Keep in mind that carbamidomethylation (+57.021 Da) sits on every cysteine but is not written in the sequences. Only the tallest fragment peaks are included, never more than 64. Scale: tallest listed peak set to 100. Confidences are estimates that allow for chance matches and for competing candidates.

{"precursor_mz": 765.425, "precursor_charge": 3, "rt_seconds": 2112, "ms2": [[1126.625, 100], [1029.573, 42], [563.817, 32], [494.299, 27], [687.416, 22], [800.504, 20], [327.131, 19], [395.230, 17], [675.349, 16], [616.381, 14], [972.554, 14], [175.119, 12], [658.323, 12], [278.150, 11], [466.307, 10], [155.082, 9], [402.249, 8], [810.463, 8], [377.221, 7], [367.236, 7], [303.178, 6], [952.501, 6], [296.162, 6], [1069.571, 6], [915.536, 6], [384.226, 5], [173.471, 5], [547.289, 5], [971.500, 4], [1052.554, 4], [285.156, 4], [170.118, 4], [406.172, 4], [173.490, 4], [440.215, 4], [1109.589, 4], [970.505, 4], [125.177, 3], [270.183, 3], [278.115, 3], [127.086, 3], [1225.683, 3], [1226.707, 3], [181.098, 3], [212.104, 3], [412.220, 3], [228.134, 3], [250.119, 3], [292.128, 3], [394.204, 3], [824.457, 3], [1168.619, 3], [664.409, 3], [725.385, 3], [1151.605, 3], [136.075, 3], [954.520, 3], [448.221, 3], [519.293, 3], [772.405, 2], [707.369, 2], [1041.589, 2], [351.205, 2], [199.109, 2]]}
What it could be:
  VGINYQPPTVVPGGDLAK(hib)VQR (strong)
Modifications: hydroxyisobutyrylation on K18 | Cleavages seen: 17 of 20 | Residues the ladder does not order: V1-I3, P8-T9
Peaks accounted for: {"internal-PG-CO": 127.086, "imm Y": 136.075, "internal-PG": 155.082, "y1": 175.119, "internal-PT-H2O": 181.098, "internal-PT": 199.109, "internal-PGG": 212.104, "internal-IN": 228.134, "internal-NY-CO": 250.119, "b3": 270.183, "internal-NY": 278.115, "internal-PPT-H2O": 278.150, "internal-GIN": 285.156, "internal-YQ": 292.128, "internal-PPT": 296.162, "y2": 303.178, "internal-PGGD": 327.131, "b4": 384.226, "internal-PPTV": 395.230, "y3": 402.249, "internal-NYQ": 406.172, "internal-PGGDL": 440.215, "internal-GINY": 448.221, "internal-PPTVV": 494.299, "a5": 519.293, "b5": 547.289, "y10++": 563.817, "y4": 616.381, "b6-NH3": 658.323, "b6": 675.349, "y5": 687.416, "b7": 772.405, "y6": 800.504, "y15++": 810.463, "y7": 915.536, "b9-H2O": 952.501, "b9": 970.505, "y8": 972.554, "y9": 1029.573, "b10-NH3": 1052.554, "b10": 1069.571, "y10-NH3": 1109.589, "y10": 1126.625, "b11-NH3": 1151.605, "y11": 1225.683}

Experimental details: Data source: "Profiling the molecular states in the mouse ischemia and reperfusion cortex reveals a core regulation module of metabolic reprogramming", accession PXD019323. Material from Mus musculus was analysed. Protease for the digest: trypsin. Precursors were fragmented using HCD; instrument: Q Exactive Plus.